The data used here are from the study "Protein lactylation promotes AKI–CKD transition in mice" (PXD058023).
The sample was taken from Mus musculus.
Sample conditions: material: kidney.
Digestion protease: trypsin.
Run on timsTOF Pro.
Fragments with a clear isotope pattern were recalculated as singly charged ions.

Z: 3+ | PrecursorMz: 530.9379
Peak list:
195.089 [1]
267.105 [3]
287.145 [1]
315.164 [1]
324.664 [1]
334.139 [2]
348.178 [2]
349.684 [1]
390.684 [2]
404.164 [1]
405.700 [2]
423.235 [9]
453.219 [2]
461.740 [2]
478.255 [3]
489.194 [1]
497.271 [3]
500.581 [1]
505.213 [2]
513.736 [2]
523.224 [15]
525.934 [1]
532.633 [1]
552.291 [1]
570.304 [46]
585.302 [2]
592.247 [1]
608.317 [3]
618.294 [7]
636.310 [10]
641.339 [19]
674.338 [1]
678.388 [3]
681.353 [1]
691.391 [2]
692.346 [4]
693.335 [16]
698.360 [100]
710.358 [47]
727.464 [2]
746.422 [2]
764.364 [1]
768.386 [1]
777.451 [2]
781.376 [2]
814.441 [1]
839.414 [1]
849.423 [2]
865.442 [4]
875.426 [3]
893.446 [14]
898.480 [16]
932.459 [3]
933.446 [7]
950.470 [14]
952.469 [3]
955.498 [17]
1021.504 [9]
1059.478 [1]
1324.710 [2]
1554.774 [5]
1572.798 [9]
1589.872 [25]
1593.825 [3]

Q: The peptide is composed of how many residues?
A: A total of 13 residues.

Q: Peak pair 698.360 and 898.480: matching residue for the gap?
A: The interval measures 200.120 and matches lysine (K) with lactylation, residue mass 200.116.

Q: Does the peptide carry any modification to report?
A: Yes. On the peptide: lactylation on K7.

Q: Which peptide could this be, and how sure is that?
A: EHQQLGK[Lactyl]GAFTFR, probability 90%

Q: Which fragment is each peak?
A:
b2	267.105
GK[Lactyl]G internal	315.164
y6++	349.684
y3	423.235
y8++	478.255
b4-H2O	505.213
b4	523.224
y4-H2O	552.291
y4	570.304
a5	608.317
b5-H2O	618.294
b5	636.310
y5	641.339
b6	693.335
y6	698.360
b7	893.446
y7	898.480
b8-H2O	932.459
b8-NH3	933.446
b8	950.470
y8	955.498
b9	1021.504
y11	1324.710

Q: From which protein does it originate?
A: Citramalyl-CoA lyase, mitochondrial (Clybl, Q8R4N0), residues 301 to 313; number of other genes with the same peptide: 1.

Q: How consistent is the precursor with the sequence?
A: We calculate m/z 530.9390, so the error is -2.0 ppm.

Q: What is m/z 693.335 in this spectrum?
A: Peak at m/z 693.335, assigned b6: the first 6 residues (EHQQLG), charge 1+.